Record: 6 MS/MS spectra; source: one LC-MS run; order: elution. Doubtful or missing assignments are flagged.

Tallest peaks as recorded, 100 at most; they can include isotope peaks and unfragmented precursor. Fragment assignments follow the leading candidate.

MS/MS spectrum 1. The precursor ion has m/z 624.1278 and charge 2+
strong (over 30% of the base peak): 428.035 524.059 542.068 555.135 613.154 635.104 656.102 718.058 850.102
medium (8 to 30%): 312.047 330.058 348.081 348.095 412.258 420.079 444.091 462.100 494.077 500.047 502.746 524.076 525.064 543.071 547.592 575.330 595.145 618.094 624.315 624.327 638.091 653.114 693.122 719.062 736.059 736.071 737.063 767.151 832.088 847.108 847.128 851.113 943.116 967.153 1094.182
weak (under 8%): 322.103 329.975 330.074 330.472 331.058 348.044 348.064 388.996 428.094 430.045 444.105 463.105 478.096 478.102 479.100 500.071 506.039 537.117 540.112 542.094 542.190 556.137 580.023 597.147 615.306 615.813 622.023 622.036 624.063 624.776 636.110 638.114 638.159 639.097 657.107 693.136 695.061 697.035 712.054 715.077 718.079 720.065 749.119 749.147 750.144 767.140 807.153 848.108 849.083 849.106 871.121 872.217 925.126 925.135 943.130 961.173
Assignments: -
Peptide candidates: unidentified

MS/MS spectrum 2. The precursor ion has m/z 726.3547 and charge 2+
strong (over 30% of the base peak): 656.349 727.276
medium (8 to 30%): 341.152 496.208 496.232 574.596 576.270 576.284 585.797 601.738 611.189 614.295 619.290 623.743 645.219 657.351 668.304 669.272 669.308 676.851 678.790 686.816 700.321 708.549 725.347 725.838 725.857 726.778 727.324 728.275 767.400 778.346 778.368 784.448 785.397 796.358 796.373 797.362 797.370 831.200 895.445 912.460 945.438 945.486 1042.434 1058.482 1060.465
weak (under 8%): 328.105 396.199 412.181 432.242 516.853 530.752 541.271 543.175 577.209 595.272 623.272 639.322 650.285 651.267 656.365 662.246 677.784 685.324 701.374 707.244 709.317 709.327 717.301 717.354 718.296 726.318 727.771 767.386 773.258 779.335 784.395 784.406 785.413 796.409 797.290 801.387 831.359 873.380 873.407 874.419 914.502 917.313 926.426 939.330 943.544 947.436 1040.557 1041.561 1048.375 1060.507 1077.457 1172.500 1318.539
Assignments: -
Peptide candidates: none found

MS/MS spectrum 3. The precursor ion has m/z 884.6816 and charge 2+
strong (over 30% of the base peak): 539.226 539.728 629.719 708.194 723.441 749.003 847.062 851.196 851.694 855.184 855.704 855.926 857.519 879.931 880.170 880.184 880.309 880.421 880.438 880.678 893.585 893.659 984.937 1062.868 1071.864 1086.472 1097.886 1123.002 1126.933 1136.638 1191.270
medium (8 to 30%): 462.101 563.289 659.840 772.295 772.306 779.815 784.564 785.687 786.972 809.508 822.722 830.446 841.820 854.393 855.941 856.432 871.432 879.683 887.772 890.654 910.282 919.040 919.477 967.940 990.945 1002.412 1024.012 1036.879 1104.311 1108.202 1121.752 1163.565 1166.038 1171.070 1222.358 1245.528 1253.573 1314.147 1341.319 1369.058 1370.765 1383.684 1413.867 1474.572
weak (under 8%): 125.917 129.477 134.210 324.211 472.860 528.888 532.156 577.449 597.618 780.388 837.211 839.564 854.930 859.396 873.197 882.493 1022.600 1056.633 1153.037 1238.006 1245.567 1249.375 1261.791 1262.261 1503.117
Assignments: -
Peptide candidates: none found

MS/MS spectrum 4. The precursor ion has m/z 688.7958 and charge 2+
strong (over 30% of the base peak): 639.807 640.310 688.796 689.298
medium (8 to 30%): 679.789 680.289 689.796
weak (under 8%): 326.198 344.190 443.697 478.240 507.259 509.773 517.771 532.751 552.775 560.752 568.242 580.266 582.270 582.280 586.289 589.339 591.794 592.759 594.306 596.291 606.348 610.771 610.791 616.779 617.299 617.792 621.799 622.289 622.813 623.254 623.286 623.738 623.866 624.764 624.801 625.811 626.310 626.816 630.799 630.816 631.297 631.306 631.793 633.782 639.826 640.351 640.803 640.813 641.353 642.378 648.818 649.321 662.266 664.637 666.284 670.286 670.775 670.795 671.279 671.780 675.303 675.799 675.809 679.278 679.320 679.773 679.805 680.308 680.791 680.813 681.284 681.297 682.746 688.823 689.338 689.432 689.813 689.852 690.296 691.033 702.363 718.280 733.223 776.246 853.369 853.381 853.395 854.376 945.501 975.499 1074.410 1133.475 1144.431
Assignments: -
Peptide candidates: unidentified

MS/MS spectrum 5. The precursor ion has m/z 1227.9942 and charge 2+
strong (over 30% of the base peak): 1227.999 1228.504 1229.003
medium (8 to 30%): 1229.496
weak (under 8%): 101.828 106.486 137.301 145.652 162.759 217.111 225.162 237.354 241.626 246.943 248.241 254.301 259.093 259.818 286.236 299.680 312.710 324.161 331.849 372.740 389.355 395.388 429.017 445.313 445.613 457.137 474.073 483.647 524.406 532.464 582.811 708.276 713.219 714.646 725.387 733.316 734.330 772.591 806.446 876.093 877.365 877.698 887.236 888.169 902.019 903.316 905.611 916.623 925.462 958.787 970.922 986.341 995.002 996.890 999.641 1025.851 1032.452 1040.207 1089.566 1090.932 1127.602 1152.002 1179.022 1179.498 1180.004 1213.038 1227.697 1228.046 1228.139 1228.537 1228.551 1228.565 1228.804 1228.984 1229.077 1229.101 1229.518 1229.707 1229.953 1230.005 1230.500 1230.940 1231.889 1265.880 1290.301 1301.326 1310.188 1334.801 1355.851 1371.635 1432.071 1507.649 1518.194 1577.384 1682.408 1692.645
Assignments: -
Peptide candidates: no reliable match

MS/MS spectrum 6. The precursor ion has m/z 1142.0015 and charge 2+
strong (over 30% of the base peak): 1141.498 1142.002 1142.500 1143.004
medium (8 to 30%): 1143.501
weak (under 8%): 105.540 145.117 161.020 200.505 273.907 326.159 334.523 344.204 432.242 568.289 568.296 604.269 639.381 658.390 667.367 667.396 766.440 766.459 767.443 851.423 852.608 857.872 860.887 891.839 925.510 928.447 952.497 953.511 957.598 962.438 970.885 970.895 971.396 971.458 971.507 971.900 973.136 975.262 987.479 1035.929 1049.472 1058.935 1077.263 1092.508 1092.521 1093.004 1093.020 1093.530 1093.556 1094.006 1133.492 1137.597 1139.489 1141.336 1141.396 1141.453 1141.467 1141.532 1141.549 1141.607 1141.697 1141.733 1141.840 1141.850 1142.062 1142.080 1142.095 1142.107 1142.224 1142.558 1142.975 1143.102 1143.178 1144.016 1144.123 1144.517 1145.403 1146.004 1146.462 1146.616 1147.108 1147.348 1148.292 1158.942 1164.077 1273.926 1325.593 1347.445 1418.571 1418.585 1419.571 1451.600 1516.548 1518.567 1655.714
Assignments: -
Peptide candidates: unknown

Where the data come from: The origin of the sample is Homo sapiens. For digestion, trypsin was used.